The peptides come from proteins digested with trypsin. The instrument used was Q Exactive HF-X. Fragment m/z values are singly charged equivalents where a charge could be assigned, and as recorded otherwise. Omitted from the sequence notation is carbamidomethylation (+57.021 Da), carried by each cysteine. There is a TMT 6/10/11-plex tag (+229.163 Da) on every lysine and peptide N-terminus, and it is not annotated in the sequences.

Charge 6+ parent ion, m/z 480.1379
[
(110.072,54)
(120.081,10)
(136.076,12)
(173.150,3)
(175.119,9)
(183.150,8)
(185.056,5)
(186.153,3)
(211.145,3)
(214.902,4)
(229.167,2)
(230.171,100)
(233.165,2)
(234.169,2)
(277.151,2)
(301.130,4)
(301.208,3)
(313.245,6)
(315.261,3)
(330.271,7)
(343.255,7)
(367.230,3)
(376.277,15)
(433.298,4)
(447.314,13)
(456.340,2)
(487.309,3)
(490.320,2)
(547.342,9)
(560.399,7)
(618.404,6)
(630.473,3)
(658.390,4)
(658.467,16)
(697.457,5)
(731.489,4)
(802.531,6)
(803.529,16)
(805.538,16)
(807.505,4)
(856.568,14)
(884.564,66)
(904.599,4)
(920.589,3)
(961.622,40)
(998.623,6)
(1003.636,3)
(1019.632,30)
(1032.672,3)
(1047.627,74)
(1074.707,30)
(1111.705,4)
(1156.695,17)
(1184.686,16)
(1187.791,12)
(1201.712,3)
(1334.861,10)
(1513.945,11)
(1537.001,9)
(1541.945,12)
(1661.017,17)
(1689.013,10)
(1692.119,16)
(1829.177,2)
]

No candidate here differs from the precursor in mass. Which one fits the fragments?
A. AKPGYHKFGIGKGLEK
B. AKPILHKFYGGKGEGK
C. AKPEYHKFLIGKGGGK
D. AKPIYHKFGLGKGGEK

Chosen: C (AKPEYHKFLIGKGGGK). In terms of matched b and y ions, the counts are 5 for A, 4 for B, 18 for C and 3 for D.

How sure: confident, 99%
Marked peaks: 230.171 intact tag; 1047.627 b5; 884.564 b4; 110.072 immonium H; 961.622 y6; 1019.632 a5; 1074.707 y7; 1661.017 a8; 1156.695 a6; 1692.119 y10; 1184.686 b6; 658.467 b2; 376.277 y1; 856.568 a4; 1187.791 y8; 136.076 immonium Y; 1541.945 b7; 1513.945 a7; 1689.013 b8; 1334.861 y9; 120.081 immonium F; 547.342 y4; 904.599 y5; 433.298 y2; 658.390 internal YHK; 301.130 internal YH; 301.208 b1; 630.473 a2; 490.320 y3; 1829.177 y11